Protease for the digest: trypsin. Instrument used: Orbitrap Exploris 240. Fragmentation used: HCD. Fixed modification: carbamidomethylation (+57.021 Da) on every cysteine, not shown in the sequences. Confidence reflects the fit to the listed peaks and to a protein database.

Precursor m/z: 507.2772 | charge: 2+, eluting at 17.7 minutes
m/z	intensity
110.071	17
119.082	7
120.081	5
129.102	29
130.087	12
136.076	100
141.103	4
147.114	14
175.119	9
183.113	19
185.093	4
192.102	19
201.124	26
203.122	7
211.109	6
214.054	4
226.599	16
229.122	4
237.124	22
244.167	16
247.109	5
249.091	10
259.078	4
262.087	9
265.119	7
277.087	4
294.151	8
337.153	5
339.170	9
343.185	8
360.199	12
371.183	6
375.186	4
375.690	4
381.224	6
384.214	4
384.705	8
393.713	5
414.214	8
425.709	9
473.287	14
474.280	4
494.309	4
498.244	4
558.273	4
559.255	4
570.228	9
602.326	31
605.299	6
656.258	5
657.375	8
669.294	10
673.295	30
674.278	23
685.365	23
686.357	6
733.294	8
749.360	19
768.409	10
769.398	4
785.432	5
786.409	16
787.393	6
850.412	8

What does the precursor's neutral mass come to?
In daltons, 1012.540, from (m/z − 1.00728) × 2.

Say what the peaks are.
- 147.11: y1
- 244.17: y2
- 381.22: y3
- 494.31: y4
- 657.38: y5
- 785.43: y6
- 229.12: b2
- 129.10: y1-H2O
- 130.09: y1-NH3
- 768.41: y6-NH3
- 384.71: y6-NH3^2
- 211.11: b2-H2O
- 339.17: b3-H2O
- 850.41: b7-NH3
- 425.71: b7-NH3^2
- 201.12: a2
- 414.21: internal YLH
- 110.07: immonium H
- 136.08: immonium Y

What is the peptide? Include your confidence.
1. EVQYLHPK | 0.99

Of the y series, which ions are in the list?
y1, y2, y3, y4, y5 and y6.

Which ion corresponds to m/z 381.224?
The peak at m/z 381.224 is y3: the last 3 residues (HPK), charge 1+.

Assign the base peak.
m/z 136.076 is identified as immonium Y, representing the immonium ion of tyrosine.